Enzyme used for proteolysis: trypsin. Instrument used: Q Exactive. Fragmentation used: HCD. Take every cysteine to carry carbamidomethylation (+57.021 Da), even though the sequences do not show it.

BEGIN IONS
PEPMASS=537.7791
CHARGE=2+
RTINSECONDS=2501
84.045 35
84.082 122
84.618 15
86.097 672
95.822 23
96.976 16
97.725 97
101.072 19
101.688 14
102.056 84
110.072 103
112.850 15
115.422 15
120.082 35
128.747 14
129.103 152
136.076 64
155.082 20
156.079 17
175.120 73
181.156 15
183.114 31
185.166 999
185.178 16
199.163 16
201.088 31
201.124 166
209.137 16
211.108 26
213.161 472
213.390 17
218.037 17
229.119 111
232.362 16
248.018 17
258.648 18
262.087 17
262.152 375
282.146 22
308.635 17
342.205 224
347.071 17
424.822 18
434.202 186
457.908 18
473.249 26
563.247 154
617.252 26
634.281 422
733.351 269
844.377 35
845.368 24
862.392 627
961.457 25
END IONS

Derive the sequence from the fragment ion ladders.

The neutral mass is 1073.544 Da for the 2+ precursor at m/z 537.7791.

We read the y series from the C-terminus, starting from water plus a proton (19.018):
y1 175.120: +156.102 = R
y2 262.152: +87.032 = S
y4 434.202: +172.050 = possibly D + G (order not shown)
y5 563.247: +129.045 = E
y6 634.281: +71.034 = A
y7 733.351: +99.070 = V
y8 862.392: +129.041 = E
y9 961.457: +99.065 = V
Last y -> MH+ (whole peptide): 113.09 = L/I

In the b series, reading runs from the N-terminus and begins at a proton (1.007):
b2 213.161: +212.154 = possibly L/I + V (order not shown)
b3 342.205: +129.044 = E

These singly charged ions give only part of the sequence: LVEVAE{172.050}SR. I and L are not distinguished.

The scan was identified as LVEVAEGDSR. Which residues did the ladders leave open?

172.050 Da is GD, whose residues add up to 172.048.
Its calculated mass is 1073.535 Da, and the precursor gives 1073.544.

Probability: 99%
Fragment matches: 84.045 Imm-E-18, 86.097 Imm-L/I, 102.056 Imm-E, 175.120 y1, 185.166 a2, 201.088 int AE, 201.124 int VE-28, 211.108 int VE-18, 213.161 b2, 229.119 int VE, 262.152 y2, 342.205 b3, 434.202 y4, 563.247 y5, 617.252 y6-17, 634.281 y6, 733.351 y7, 844.377 y8-18, 845.368 y8-17, 862.392 y8, 961.457 y9